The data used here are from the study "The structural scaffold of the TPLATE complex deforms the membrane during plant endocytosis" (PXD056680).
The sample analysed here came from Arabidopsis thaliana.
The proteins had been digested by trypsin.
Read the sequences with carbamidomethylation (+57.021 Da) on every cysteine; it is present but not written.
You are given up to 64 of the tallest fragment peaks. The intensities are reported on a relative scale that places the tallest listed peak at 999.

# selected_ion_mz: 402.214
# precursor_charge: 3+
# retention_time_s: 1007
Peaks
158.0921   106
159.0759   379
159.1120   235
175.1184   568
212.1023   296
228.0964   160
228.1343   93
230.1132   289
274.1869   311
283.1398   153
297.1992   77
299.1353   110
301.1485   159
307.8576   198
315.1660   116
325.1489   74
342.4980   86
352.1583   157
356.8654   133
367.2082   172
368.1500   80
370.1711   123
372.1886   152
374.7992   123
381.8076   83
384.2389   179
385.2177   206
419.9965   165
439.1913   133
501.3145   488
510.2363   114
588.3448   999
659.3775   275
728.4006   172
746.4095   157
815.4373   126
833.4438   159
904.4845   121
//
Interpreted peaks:
m/z 158.0921: y1-NH3
m/z 159.0759: int. AS
m/z 175.1184: y1
m/z 212.1023: b3-H2O
m/z 228.1343: int. VQ
m/z 230.1132: b3
m/z 274.1869: y2
m/z 283.1398: b4-H2O
m/z 301.1485: b4
m/z 315.1660: int. SVQ
m/z 372.1886: b5
m/z 385.2177: y3-NH3
m/z 501.3145: y4
m/z 588.3448: y5
m/z 659.3775: y6
m/z 728.4006: y7-H2O
m/z 746.4095: y7
m/z 815.4373: y8-H2O
m/z 833.4438: y8
m/z 904.4845: y9
Top candidate: AASAASSASVQVR
Reliability: very strong
Mods: none
Formula: C48H85N17O19
Calculated mass: 1203.6208 Da
Intensity explained: 69%
Bonds covered: 9 of 12
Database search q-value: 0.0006
Residues the ladder does not order: A1-S3, V10-Q11